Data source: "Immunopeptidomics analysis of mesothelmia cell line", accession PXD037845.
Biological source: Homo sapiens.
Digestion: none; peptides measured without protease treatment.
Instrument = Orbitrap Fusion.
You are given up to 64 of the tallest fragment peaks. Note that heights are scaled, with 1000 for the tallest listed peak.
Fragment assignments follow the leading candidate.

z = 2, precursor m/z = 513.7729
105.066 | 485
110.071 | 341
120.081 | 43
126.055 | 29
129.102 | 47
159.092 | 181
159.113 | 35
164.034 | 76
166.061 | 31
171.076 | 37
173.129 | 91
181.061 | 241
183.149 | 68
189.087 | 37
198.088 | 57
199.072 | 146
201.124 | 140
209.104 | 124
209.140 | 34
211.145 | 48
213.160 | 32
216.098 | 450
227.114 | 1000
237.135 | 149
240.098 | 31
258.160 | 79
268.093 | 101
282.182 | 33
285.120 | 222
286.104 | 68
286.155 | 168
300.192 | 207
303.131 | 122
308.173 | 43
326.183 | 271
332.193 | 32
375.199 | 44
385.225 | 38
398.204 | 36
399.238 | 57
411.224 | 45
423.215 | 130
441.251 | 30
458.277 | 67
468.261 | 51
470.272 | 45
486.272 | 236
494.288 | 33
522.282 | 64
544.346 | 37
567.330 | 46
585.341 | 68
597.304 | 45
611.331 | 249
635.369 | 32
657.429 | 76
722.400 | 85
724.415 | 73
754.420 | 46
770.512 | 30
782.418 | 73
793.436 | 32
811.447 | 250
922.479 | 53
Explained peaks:
m/z 227.11: y2
m/z 326.18: y3
m/z 611.33: y5
m/z 724.42: y6
m/z 811.45: y7
m/z 216.10: b2
m/z 303.13: b3
m/z 209.10: y2-H2O
m/z 308.17: y3-H2O
m/z 793.44: y7-H2O
m/z 922.48: y8-NH3
m/z 198.09: b2-H2O
m/z 199.07: b2-NH3
m/z 285.12: b3-H2O
m/z 286.10: b3-NH3
m/z 398.20: b4-H2O
m/z 782.42: b7-H2O
m/z 173.13: internal SI-CO
m/z 201.12: internal SI
m/z 209.14: internal VH-CO
m/z 213.16: internal IV
m/z 237.14: internal VH
m/z 258.16: internal VW-CO
m/z 282.18: internal SIV-H2O
m/z 286.16: internal VW
m/z 300.19: internal SIV
m/z 385.23: internal VWV
m/z 399.24: internal IVW
m/z 423.22: internal WVH
m/z 486.27: internal SIVW
m/z 522.28: internal VWVH
m/z 110.07: imm(H)
m/z 159.09: imm(W)
Likeliest peptide: SQSIVWVHA
Reliability: 99%
Modifications: none
Formula: C47H71N13O13
Bonds covered: 5 of 8
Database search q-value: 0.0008
From protein: Ataxin-10 (ATXN10, Q9UBB4)
Position in protein: 149-157
Protein's organism: Homo sapiens
Probable second peptide in the scan: GTPLLVIANK, charge 2, m/z 513.32; its peaks: y3 332.19, y5 544.35, y6 657.43, y7 770.51